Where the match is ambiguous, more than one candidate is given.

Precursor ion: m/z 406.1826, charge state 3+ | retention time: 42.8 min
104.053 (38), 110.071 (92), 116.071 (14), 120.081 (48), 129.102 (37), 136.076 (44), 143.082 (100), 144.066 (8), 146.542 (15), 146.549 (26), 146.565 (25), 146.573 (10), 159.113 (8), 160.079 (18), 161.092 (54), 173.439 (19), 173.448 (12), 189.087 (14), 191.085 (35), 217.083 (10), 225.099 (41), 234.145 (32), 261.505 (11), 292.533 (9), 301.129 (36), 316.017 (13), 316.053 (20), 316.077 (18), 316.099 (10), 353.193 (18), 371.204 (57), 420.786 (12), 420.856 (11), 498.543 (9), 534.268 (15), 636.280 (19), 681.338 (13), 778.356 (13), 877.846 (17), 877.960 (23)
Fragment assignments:
- 234.15: y2
- 371.20: y3
- 534.27: y4
- 681.34: y5
- 189.09: b2
- 129.10: y1-H2O
- 353.19: y3-H2O
- 778.36: y6-H2O
- 161.09: a2
- 217.08: internal TD
- 225.10: internal HS
- 301.13: internal YH
- 104.05: imm M
- 110.07: imm H
- 120.08: imm F
- 136.08: imm Y
Best candidate: TSMTDFYHSK
Reliability: confident
PTMs: none | Formula: C53H77N13O18S | Precursor error: +2.4 ppm | Explained intensity: 55% | Backbone bonds with an ion: 5 of 9 | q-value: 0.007 | Neutral mass: 1215.526 Da | Residues the ladder does not order: T1-S2, M3-D5, S9-K10

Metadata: organism=Homo sapiens. The peptides were measured without protease digestion. Mass spectrometer used: Orbitrap Fusion.